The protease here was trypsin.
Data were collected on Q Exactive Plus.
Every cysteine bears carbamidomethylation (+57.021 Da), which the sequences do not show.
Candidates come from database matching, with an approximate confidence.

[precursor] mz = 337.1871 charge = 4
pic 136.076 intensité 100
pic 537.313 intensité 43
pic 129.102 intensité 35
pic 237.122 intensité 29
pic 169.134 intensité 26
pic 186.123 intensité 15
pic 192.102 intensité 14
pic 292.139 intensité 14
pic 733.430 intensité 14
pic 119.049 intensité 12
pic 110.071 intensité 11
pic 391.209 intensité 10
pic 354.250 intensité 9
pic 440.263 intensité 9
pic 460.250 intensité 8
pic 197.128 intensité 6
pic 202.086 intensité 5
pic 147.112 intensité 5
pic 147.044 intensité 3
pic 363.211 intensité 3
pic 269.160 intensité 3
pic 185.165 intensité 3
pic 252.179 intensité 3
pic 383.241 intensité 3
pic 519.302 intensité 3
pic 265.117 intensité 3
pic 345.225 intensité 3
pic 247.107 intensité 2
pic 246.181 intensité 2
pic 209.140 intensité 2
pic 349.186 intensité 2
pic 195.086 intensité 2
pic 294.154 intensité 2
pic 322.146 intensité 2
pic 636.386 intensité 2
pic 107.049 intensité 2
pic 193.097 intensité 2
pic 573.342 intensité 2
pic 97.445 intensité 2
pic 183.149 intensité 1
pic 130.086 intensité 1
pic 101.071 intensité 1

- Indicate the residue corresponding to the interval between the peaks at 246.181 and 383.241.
  Peak-to-peak difference 137.060; matches histidine (H), residue mass 137.059.

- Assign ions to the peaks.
  110.071 is immonium H | 129.102 is y(1)-H2O | 130.086 is y(1)-NH3 | 136.076 is immonium Y | 147.112 is y(1) | 169.134 is int(PV-CO) | 186.123 is int(GK) | 195.086 is int(GH) | 197.128 is int(PV) | 237.122 is a(2) | 246.181 is y(2) | 247.107 is b(2)-H2O | 265.117 is b(2) | 269.160 is y(5)++ | 292.139 is int(PGH) | 294.154 is int(GHV) | 349.186 is int(YGK) | 383.241 is y(3) | 391.209 is int(VPGH) | 440.263 is y(4) | 537.313 is y(5) | 636.386 is y(6) | 733.430 is y(7)

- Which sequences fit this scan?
  1) YTYGKPVPGHVK 99%

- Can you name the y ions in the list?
  y1, y2, y3, y4, y5, y6 and y7.

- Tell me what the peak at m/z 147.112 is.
  Peak at m/z 147.112, assigned y(1): the last residue (K), charge 1+.

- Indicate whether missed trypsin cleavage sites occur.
  No.